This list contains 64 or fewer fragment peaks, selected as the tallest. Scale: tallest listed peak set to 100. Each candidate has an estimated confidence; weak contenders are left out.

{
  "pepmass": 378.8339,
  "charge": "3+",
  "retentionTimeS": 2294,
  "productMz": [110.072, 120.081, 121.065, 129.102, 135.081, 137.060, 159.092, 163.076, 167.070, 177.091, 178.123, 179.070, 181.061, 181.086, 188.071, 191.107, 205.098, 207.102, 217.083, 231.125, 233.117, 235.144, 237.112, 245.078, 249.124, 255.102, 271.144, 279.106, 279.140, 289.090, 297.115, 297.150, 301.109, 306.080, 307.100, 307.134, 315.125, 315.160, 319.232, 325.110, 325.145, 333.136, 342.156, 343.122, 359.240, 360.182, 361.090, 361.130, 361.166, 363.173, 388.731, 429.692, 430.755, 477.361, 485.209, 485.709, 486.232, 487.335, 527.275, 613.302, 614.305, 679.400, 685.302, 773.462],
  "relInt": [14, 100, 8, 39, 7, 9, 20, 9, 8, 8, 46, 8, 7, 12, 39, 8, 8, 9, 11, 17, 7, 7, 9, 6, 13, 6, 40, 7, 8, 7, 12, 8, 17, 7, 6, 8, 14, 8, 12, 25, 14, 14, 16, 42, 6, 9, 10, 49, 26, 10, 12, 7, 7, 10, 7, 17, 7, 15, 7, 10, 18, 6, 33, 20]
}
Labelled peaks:
m/z 205.098: y1
m/z 342.156: y2
m/z 527.275: y4
m/z 614.305: y5
m/z 429.692: y7^2
m/z 363.173: y6-H2O^2
m/z 485.209: y8-H2O^2
m/z 249.124: a2
m/z 110.072: imm H
m/z 120.081: imm F
m/z 159.092: imm W
Possible identities:
1. FEDESGKHW, near certain
PTMs: none
Chemical formula: C51H67N13O17
Theoretical neutral mass: 1133.4778 Da
Mass error: +1.8 ppm
Intensity explained: 22%
Backbone bonds with an ion: 5 of 8
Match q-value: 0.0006
Protein's organism: Homo sapiens
Order not fixed by the main ion series: F1-E2, D3-E4, G6-K7

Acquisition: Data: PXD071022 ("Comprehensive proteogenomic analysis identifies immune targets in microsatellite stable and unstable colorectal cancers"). Sample source (organism): Homo sapiens. Conditions of this sample: material: primary tumor tissue (sigmoid colon); clinical group: colon adenocarcinoma; extract: HLA class I peptides (W6/32 immunoprecipitation). Protease: none. Source instrument: Orbitrap Ascend.